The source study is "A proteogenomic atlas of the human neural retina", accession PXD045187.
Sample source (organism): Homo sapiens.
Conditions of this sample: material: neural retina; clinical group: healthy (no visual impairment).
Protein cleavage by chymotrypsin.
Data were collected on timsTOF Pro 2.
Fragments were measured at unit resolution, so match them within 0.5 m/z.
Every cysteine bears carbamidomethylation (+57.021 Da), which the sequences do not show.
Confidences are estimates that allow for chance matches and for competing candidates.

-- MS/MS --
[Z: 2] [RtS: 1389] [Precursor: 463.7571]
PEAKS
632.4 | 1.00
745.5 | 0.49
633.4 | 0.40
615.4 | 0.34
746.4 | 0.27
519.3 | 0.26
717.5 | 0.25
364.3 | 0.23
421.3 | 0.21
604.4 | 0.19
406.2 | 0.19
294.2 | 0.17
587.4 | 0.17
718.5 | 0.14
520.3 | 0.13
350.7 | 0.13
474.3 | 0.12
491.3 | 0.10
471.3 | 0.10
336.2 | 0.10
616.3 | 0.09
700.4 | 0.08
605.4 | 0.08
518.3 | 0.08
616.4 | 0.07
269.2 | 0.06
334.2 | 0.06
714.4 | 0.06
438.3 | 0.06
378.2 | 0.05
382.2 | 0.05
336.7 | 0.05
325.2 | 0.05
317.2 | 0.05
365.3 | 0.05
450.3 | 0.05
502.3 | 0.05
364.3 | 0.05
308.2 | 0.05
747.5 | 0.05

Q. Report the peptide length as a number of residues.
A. It has 8 residues.

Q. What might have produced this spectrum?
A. LIHGPNLY
Confidence: confident
Other contenders: none found

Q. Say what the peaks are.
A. 700.4 (y6); 350.7 (y6 2+); 364.3 (b3 +LIH); 421.3 (b4 +G); 518.3 (b5 +P); 632.4 (b6 +N); 745.5 (b7 +L); 615.4 (b6-NH3); 336.2 (a3); 604.4 (a6); 717.5 (a7); 616.3 (b6-NH3 isotope); 633.4 (b6 isotope); 746.4 (b7 isotope)

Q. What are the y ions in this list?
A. y6.

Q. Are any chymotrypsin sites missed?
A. Cleavage was missed after L1 and L7, for a total of 2.

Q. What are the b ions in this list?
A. b3, b4, b5, b6 and b7.